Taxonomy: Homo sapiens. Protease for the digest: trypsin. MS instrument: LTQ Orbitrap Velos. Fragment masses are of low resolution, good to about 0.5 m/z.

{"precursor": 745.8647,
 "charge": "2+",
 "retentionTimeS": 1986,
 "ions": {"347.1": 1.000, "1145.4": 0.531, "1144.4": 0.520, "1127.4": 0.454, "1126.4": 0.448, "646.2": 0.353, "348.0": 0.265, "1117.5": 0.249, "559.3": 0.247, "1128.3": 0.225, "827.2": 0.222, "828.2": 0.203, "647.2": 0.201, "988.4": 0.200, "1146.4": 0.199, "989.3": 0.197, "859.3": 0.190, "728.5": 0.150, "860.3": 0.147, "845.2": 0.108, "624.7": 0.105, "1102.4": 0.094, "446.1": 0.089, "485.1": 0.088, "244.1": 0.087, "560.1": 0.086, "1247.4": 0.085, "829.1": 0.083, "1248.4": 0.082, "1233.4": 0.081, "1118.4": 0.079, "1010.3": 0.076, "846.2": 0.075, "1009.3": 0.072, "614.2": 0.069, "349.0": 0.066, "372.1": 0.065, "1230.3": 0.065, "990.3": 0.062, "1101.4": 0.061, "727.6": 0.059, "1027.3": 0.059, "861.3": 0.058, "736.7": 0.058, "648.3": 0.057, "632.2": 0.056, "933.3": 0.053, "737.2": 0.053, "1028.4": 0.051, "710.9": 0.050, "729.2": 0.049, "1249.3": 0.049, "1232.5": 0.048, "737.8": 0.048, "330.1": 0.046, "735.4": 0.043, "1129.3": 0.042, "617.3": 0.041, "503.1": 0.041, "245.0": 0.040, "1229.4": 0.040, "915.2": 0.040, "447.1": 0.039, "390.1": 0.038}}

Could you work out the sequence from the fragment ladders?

The precursor ion (m/z 745.8647, charge 2+) has a neutral mass of 1489.715 Da.

y ions in order from the C-terminus, measured from water plus a proton (19.018):
y2 244.1: +225.1 = maybe K/Q + P; order not shown
y3 347.1: +103.0 = C
y4 446.1: +99.0 = V
y5 559.3: +113.2 = L/I
y6 646.2: +86.9 = S
y8 859.3: +213.1 = maybe G + R, or N + V; order not shown
y9 988.4: +129.1 = E
y10 1101.4: +113.0 = L/I
y11 1232.5: +131.1 = M
Taking the last y ion from MH+ leaves 258.2 = a mass that would fit E + E

Here is the b series, read from the N-terminus and starting from a proton (1.007):
b? 390.1: +389.1 = residues not identified by this step
b? 503.1: +113.0 = L/I
b? 632.2: +129.1 = E
b? 845.2: +213.0 = maybe G + R, or N + V; order not shown
b? 1144.4: +299.2 = maybe L/I + W; order not shown
b? 1247.4: +103.0 = C
Taking water and the last b ion from MH+ leaves 225.3 = maybe K/Q + P; order not shown

Sequence with mass gaps: {258.2}MLE{213.0}SLVC{225.1}. L stands for leucine or isoleucine, which have the same mass.

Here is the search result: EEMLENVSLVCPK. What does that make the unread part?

Gap 258.2 -> EE (258.085)
Gap 213.0 -> NV (213.111)
Gap 225.1 -> PK (225.148)
The peptide's calculated mass is 1489.716 Da.

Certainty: 99%
Assigned peaks: y2 244.1, y3-NH3 330.1, y3 347.1, b3-H2O 372.1, b3 390.1, y4 446.1, b4-H2O 485.1, b4 503.1, y5 559.3, y5 isotope 560.1, b5-H2O 614.2, b5 632.2, y6 646.2, b7-H2O 827.2, b7 845.2, b7 isotope 846.2, y8 859.3, b8-NH3 915.2, y9 988.4, b9-H2O 1027.3, y10 1101.4, b10-H2O 1126.4, b10-NH3 1127.4, b10-NH3 isotope 1128.3, b10 1144.4, b11-H2O 1229.4, y11 1232.5, b11 1247.4, b11 isotope 1248.4